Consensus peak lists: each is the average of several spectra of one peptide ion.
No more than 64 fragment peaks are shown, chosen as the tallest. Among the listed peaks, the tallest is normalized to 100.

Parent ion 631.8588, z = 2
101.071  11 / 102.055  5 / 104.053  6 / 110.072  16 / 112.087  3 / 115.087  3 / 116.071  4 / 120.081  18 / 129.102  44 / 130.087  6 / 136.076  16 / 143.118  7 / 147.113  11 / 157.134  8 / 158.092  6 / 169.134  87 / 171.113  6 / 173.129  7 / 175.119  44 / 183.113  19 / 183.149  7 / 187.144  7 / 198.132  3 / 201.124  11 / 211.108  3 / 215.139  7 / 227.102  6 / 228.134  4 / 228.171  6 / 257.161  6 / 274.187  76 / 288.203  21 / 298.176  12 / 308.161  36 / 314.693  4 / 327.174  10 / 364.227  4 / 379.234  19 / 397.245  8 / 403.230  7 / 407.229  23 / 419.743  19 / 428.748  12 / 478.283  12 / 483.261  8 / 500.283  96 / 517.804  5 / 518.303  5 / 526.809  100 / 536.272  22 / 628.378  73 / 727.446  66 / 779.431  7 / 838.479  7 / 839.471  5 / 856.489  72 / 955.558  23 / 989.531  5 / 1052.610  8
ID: E[Glu->pyro-Glu]VPVEVKPEVR
Estimated confidence: confident, 99%
Formula: C57H95N15O17; Protein's organism: Escherichia coli; Residues whose order the peaks leave open: E1-V2
Peak annotations:
102.055 imm E
112.087 imm R-NH3
158.092 y1-NH3
175.119 y1
183.113 a2
211.108 b2
227.102 int. PE
228.171 int. VK
257.161 y2-NH3
274.187 y2
308.161 b3
314.693 y5^2+
364.227 y6^2+
379.234 a4
403.230 y3
407.229 b4
419.743 y7-H2O^2+
428.748 y7^2+
478.283 y8^2+
483.261 y4-NH3
500.283 y4
517.804 y9-H2O^2+
518.303 y9-H2O^2+ M+1
526.809 y9^2+
536.272 b5
628.378 y5
727.446 y6
838.479 y7-H2O
839.471 y7-H2O M+1
856.489 y7
955.558 y8
989.531 b9
1052.610 y9

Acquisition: The sample derives from Escherichia coli. Fragmentation | HCD.